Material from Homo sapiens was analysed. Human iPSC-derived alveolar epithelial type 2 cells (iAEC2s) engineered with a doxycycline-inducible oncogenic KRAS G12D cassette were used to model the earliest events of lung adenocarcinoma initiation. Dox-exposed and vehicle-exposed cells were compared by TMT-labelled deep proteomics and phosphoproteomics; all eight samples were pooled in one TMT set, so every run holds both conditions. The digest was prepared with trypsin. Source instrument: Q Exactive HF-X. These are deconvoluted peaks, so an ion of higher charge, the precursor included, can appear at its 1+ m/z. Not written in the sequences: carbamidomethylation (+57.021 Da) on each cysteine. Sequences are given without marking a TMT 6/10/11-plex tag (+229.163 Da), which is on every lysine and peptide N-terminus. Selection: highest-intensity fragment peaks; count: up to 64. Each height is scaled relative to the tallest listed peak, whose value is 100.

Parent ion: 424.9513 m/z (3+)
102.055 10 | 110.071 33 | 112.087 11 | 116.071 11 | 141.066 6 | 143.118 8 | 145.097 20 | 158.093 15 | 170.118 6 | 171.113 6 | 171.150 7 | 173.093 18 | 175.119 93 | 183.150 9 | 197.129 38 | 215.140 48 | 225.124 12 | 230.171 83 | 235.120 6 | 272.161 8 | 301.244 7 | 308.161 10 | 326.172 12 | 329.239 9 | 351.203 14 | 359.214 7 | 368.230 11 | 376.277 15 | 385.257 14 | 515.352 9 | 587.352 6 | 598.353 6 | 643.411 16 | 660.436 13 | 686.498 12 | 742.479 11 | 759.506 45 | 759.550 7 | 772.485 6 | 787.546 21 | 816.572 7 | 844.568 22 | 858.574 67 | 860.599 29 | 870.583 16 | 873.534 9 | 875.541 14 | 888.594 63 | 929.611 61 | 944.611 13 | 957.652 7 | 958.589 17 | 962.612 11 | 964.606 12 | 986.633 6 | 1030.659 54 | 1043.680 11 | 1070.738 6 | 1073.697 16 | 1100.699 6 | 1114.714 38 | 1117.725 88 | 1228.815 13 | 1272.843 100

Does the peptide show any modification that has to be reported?
No modifications to list.

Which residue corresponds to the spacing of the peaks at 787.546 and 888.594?
A residue mass of 101.048, that of threonine (T), matches the observed gap of 101.048.

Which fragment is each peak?
  175.119 y1+ +R
  385.257 y3+ +PL
  587.352 y5+ +TT
  944.611 y6+ +K
  329.239 b1+ +V
  686.498 b2+ +K
  787.546 b3+ +T
  888.594 b4+ +T
  158.093 y1-NH3+
  368.230 y3-NH3+
  870.583 b4-H2O+
  301.244 a1+
  759.550 a3+
  860.599 a4+
  1272.843 precursor+
  112.087 R-NH3 immonium
  230.171 tag ion

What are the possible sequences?
- VKTTPLR | 98%

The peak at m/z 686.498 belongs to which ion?
m/z 686.498 represents b2+, namely the first 2 residues (VK), charge 1+.